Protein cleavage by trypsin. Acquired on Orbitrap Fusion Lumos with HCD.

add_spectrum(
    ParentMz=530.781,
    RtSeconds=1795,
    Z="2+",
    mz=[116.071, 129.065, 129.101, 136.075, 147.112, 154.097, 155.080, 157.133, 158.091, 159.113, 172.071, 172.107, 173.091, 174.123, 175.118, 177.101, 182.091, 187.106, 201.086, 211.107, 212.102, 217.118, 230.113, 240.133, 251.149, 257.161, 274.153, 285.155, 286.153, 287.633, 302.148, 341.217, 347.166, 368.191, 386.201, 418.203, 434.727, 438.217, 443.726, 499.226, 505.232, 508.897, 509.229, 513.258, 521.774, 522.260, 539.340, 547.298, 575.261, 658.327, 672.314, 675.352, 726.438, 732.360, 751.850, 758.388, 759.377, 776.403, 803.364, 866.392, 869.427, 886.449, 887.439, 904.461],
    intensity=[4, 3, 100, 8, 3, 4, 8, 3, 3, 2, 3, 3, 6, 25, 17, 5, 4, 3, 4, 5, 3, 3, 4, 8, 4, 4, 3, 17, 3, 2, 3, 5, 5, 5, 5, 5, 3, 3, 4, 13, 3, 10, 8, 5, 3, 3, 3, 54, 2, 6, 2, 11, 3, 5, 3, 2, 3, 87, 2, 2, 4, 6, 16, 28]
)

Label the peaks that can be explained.
175.12: y1; 547.30: y5; 274.15: y5++; 675.35: y6; 776.40: y7; 904.46: y8; 285.16: b2; 386.20: b3; 886.45: b8; 158.09: y1-NH3; 658.33: y6-NH3; 758.39: y7-H2O; 759.38: y7-NH3; 887.44: y8-NH3; 443.73: y8-H2O++; 368.19: b3-H2O; 129.10: a1; 257.16: a2; 521.77: precursor-H2O++; 522.26: precursor-NH3++; 155.08: internal PG; 212.10: internal QT-H2O; 230.11: internal QT; 302.15: internal PGF

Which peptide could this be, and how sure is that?
[Carbamidomethyl]-VQTQPGFAR (confidence 85%)

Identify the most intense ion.
The ion at m/z 129.101 is a1, corresponding to the first residue (V), charge 1+, minus CO.